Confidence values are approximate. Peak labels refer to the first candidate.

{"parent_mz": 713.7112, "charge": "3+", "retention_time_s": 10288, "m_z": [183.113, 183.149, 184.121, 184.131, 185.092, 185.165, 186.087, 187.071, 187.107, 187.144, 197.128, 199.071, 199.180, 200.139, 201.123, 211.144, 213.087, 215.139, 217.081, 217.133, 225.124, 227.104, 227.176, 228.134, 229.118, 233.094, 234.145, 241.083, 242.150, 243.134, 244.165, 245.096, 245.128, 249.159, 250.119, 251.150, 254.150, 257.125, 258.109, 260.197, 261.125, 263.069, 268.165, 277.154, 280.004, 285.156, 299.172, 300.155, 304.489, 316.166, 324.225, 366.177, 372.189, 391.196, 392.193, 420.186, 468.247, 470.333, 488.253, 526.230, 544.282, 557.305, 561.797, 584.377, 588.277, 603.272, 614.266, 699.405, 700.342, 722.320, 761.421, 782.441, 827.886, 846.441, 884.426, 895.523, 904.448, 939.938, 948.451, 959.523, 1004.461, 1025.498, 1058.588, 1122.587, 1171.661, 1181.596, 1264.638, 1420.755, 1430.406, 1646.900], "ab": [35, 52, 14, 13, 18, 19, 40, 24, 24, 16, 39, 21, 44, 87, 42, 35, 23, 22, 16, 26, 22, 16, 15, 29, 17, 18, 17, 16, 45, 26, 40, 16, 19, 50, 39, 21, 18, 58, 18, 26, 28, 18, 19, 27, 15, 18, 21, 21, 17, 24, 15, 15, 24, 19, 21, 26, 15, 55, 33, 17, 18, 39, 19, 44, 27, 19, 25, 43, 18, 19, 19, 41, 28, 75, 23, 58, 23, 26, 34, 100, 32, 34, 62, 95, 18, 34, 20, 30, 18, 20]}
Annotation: y2 +LK at 260.197; y3 2+ +L at 187.144; y4 +P at 470.333; y5 +N at 584.377; y6 +D at 699.405; y7 +M[Oxidation] at 846.441; y8 +L at 959.523; y9 +Y at 1122.587; y9 2+ at 561.797; y12 +GQI at 1420.755; b3 +AAN at 257.125; b4 +Y at 420.186; b9 at 904.448; y7-CH4SO at 782.441; y8-CH4SO at 895.523; y9-CH4SO at 1058.588; b6-NH3 at 603.272; a4 at 392.193; internal-VGQ at 285.156; internal-GQI at 299.172; internal-SVGQ at 372.189; internal-NYL at 391.196
Top candidate: AANYLSVGQIYLM[Oxidation]DNPLLK
ID confidence: secure
Elemental formula: C97H155N23O29S; Bonds covered: 12 of 18; Source protein: Probable phosphoketolase (CT1524, Q8KCA0); Protein positions: 22-40

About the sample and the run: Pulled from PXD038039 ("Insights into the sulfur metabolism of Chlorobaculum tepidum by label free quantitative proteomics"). The specimen is from Chlorobaculum tepidum TLS. Experimental condition: material: whole cell lysate; time: 20 hours post incubation. Peptides were produced with trypsin as the protease. Fragmented using HCD.